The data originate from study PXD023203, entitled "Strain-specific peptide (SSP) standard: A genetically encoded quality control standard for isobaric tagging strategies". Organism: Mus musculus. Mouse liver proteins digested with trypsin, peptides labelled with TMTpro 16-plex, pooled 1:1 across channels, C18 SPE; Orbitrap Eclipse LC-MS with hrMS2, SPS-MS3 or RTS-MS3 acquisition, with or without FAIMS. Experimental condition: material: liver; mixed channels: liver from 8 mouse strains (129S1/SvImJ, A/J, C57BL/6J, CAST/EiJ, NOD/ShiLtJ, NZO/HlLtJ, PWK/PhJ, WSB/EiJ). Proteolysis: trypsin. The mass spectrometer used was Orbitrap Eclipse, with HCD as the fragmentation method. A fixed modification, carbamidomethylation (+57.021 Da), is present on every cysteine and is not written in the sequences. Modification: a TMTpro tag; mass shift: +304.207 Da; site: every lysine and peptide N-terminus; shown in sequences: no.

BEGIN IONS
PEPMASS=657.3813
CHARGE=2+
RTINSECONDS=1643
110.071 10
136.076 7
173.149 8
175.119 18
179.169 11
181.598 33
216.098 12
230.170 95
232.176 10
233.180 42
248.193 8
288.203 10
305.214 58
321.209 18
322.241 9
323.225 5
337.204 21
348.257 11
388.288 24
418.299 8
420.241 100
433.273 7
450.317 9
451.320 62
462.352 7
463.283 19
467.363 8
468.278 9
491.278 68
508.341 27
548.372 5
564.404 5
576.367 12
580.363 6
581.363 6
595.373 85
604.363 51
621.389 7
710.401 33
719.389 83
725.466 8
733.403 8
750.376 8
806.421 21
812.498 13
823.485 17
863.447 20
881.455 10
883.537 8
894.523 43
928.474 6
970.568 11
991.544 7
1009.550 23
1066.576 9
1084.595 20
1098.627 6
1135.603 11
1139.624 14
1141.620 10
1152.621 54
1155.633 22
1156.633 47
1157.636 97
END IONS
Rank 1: DALDSGK, near certain
Modified residues: only the fixed ones
Formula: C44[13C]14H98N10[15N]4O19
Precursor error: -0.2 ppm
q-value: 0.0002
Neutral mass: 1312.748 Da
Peak assignments:
451.32,y1
508.34,y2
595.37,y3
710.40,y4
823.49,y5
894.52,y6
420.24,b1
491.28,b2
604.36,b3
719.39,b4
806.42,b5
863.45,b6
463.28,a2
576.37,a3
305.21,cleaved tag